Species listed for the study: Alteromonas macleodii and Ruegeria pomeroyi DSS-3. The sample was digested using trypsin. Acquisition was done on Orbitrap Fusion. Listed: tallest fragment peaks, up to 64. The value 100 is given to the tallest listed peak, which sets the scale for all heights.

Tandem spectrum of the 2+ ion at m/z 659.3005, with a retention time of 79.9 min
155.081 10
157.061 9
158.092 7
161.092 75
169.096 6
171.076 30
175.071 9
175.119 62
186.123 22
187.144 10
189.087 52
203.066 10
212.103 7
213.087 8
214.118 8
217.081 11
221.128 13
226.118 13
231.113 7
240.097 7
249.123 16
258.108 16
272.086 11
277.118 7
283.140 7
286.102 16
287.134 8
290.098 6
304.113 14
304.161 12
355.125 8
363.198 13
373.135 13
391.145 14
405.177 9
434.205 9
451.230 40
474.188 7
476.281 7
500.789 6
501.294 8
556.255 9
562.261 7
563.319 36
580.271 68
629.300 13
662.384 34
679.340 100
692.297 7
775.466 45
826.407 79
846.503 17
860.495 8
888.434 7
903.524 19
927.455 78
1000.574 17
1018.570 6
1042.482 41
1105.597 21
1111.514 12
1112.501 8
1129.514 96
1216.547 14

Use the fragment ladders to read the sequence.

The precursor appears at m/z 659.3005 with charge 2+; its neutral mass is 1316.586 Da.

Here is the y series, read from the C-terminus and starting from water plus a proton (19.018):
y1 175.119: +156.101 = R
y2 304.161: +129.042 = E
y3 451.230: +147.069 = F
y4 580.271: +129.041 = E
y5 679.340: +99.069 = V
y6 826.407: +147.067 = F
y7 927.455: +101.048 = T
y8 1042.482: +115.027 = D
y9 1129.514: +87.032 = S
y10 1216.547: +87.033 = S
What remains between the final y ion and the whole peptide (MH+)? 101.05 = T

b series, read from the N-terminus, starting from a proton (1.007):
b2 189.087: +188.080 = maybe G + M, or S + T; order not shown
b4 391.145: +202.058 = maybe A + M, or D + S; order not shown

TSSDTFVEFER matches; calculated mass 1316.588 Da.

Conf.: confident
Peak identities: 157.061 is internal SS-18, 158.092 is y1-17, 161.092 is a2, 171.076 is b2-18, 175.071 is internal SS, 175.119 is y1, 189.087 is b2, 203.066 is internal SD, 217.081 is internal DT, 221.128 is internal TF-28, 231.113 is internal TF-18, 249.123 is internal TF, 258.108 is b3-18, 272.086 is internal SSD-18, 277.118 is internal EF, 286.102 is internal SDT-18, 287.134 is y2-17, 290.098 is internal SSD, 304.113 is internal SDT, 304.161 is y2, 373.135 is b4-18, 391.145 is b4, 434.205 is y3-17, 451.230 is y3, 556.255 is y9-18^2, 562.261 is y4-18, 580.271 is y4, 679.340 is y5, 826.407 is y6, 927.455 is y7, 1042.482 is y8, 1129.514 is y9, 1216.547 is y10
Likely also present: SGDGPGALVSLSTR/2 at m/z 658.84, with 363.198 is y3, 476.281 is y4, 662.384 is y6, 775.466 is y7, 846.503 is y8, 903.524 is y9, 1000.574 is y10